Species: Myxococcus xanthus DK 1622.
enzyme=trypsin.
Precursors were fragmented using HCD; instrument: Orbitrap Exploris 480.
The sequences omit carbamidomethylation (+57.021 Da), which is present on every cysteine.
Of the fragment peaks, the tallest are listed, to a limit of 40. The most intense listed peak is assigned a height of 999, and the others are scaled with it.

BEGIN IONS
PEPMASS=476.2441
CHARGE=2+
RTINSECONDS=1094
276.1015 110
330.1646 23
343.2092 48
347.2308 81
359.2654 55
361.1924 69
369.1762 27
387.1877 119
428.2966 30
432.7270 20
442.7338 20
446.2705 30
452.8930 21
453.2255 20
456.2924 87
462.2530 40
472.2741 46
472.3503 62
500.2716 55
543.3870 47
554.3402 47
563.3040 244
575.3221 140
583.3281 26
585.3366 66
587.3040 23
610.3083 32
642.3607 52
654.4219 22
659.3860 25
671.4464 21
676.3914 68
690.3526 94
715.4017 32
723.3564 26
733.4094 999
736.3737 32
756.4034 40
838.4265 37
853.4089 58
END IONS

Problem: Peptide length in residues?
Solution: Length: 9 residues.

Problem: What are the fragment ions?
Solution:
* 276.1015 = b3+
* 330.1646 = internal-ITD
* 347.2308 = y3+
* 387.1877 = internal-GITD
* 432.7270 = y8++
* 462.2530 = y4+
* 563.3040 = y5+
* 676.3914 = y6+
* 715.4017 = y7-H2O+
* 733.4094 = y7+

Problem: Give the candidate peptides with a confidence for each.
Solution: SMGITDISK - 0.99
Looks chimeric with: SRVIEGNQALLVK [z=3] - b3+ 343.2092, y3+ 359.2654, b4+ 456.2924, y4+ 472.3503, y5+ 543.3870, b5+ 585.3366, b6+ 642.3607, y6+ 671.4464, b7+ 756.4034